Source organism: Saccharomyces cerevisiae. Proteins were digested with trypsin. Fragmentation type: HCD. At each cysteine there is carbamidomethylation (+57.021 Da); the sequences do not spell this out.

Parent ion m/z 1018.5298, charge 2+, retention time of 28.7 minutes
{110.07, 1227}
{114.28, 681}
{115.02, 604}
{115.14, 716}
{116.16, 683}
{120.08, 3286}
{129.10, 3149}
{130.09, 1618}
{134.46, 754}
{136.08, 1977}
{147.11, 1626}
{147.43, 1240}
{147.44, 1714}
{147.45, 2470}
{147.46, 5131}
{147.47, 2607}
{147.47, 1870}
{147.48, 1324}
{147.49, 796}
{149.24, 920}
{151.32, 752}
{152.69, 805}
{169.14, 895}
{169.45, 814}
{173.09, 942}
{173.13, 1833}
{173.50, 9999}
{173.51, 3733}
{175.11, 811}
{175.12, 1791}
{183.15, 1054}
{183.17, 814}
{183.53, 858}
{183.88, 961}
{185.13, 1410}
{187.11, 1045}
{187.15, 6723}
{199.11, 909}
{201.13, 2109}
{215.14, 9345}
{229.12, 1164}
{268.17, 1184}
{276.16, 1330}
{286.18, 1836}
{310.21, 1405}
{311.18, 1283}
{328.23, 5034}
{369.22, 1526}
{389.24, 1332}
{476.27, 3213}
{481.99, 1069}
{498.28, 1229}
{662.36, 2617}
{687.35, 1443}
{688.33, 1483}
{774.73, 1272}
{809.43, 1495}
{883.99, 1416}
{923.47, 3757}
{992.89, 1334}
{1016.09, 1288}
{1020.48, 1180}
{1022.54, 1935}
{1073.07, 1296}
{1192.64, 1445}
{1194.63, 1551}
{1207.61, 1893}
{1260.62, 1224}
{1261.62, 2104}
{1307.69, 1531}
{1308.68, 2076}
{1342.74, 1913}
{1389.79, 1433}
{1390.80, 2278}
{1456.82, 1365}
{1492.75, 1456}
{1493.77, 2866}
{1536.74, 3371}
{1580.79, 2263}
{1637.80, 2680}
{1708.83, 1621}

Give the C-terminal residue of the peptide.
K, that is, lysine.

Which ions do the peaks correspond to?
ion	m/z
y1 +K	147.11
y2 +E	276.16
y3 +L	389.24
y4 +S	476.27
y5 +W	662.36
y6 +F	809.43
y7 +N	923.47
y8 +V	1022.54
y10 +GI	1192.64
y14	1536.74
y15 +T	1637.80
y16 +A	1708.83
b2 +TI	215.14
b3 +L	328.23
y1-H2O	129.10
y1-NH3	130.09
b3-H2O	310.21
a2	187.15
LAT-H2O internal	268.17
LAT internal	286.18
immonium F	120.08

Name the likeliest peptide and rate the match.
#1 TILATGGDDGIVNFWSLEK - 99%